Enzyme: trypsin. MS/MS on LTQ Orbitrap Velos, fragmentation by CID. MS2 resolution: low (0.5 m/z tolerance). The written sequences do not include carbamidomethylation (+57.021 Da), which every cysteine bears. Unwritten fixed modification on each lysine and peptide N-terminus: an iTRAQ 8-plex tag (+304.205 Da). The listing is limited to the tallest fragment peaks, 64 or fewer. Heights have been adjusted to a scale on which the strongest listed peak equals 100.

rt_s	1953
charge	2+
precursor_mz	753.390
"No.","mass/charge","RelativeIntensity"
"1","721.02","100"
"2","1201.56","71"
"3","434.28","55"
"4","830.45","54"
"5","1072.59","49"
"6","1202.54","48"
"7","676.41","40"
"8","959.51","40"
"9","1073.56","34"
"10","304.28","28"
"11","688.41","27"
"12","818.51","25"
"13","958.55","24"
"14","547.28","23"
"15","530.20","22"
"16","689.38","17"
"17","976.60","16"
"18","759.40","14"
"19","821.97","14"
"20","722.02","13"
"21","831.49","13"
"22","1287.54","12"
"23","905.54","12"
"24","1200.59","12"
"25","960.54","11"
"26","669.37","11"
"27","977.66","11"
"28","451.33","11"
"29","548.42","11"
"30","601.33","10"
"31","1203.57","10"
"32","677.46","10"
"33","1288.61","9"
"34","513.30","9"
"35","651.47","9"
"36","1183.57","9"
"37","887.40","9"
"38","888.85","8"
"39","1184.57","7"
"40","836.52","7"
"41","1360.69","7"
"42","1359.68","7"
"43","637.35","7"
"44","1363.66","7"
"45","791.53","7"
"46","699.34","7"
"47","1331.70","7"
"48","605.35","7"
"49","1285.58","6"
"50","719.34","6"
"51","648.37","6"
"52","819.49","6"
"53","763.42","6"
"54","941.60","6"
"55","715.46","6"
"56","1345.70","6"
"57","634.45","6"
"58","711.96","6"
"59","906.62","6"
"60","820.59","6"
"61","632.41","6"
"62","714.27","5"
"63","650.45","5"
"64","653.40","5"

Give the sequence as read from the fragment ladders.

With a charge of 2+, the precursor at m/z 753.390 amounts to 1504.765 Da as a neutral molecule.

y series, C-terminal residue first, counted from water plus a proton (19.018):
y2 304.28: +285.26 = a gap that fits E + R, or V + W (order open)
y4 530.20: +225.92 = a gap that fits E + P, or L/I + L/I (order open)
y5 601.33: +71.13 = A
y6 688.41: +87.08 = S
y7 759.40: +70.99 = A
y8 830.45: +71.05 = A
y9 959.51: +129.06 = E
y10 1072.59: +113.08 = L/I
Whole peptide (MH+) minus the last y ion: 433.18 = E with the terminal +304.21

b ladder (N-terminus first), start = proton (1.007):
b1 434.28: +433.27 = E with the terminal +304.21
b2 547.28: +113.00 = L/I
b3 676.41: +129.13 = E
b5 818.51: +142.10 = perhaps A + A
b6 905.54: +87.03 = S
b7 976.60: +71.06 = A
b? 1331.70: +355.10 = a stretch of undetermined residues
How far from the last b ion to MH+ minus water? 156.06 = R

Across the two ladders, b 1331.70 to the complement of y 304.28: 129.20 = E

These singly charged ions give only part of the sequence: ELEAASA<225.92>ER. L is written for L/I.

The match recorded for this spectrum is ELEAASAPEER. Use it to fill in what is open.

- PE: calculated 226.095, observed 225.92
Whole peptide: calculated 1504.768 Da, measured 1504.765.

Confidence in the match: high
Ion assignments:
304.28,y2
434.28,b1
513.30,y4-NH3
530.20,y4
547.28,b2
548.42,b2 13C
601.33,y5
648.37,a3
676.41,b3
677.46,b3 13C
688.41,y6
759.40,y7
818.51,b5
819.49,b5 13C
830.45,y8
831.49,y8 13C
905.54,b6
906.62,b6 13C
941.60,y9-H2O
958.55,b7-H2O
959.51,y9
960.54,y9 13C
976.60,b7
977.66,b7 13C
1072.59,y10
1331.70,b10